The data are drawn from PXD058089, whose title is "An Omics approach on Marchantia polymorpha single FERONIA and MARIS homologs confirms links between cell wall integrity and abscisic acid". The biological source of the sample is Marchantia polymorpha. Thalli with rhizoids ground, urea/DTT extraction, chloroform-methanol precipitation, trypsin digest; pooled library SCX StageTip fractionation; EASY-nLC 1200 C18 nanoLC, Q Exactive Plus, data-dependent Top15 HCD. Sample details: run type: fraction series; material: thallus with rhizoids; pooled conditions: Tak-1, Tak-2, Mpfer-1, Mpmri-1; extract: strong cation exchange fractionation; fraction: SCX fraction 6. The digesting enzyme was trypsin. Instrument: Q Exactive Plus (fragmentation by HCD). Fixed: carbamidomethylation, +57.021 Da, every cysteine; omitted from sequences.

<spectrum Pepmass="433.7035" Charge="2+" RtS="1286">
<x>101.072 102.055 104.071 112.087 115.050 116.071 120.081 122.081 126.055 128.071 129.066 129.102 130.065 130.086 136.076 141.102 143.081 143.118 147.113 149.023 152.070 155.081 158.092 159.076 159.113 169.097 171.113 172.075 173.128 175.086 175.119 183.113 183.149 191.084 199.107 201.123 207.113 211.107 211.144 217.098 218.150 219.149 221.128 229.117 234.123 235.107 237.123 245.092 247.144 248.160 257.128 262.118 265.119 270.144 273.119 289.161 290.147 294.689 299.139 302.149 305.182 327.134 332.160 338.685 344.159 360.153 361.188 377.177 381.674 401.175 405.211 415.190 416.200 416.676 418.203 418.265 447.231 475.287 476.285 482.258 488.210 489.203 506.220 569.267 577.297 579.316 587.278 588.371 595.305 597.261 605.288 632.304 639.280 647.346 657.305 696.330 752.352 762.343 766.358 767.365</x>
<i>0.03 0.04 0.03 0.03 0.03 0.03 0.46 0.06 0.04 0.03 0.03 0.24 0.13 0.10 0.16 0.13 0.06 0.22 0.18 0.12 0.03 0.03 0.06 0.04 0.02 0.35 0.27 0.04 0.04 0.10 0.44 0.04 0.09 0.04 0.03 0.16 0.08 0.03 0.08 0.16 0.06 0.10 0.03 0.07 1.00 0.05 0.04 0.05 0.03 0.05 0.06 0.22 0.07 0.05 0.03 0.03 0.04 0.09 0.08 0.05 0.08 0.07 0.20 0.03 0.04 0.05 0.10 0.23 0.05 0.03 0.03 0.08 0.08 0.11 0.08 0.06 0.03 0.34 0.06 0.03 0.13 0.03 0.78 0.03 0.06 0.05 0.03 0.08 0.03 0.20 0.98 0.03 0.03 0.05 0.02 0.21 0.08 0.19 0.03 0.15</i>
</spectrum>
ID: NFVESDR (high)
Modified residues: none; Calculated monoisotopic mass: 865.3930 Da; Mass error: -0.6 ppm; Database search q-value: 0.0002
Matched peaks: 234.123 = a2, 605.288 = y5, 506.220 = y4, 120.081 = imm. F, 175.119 = y1, 377.177 = y3, 262.118 = b2, 201.123 = int. VE-28, 488.210 = y4-18, 361.188 = b3, 219.149 = int. FV-28, 752.352 = y6, 229.117 = int. VE, 158.092 = y1-17, 360.153 = y3-17, 245.092 = b2-17, 290.147 = y2, 102.055 = imm. E, 344.159 = b3-17, 587.278 = y5-18, 211.107 = int. VE-18, 247.144 = int. FV, 112.087 = imm. R-17, 273.119 = y2-17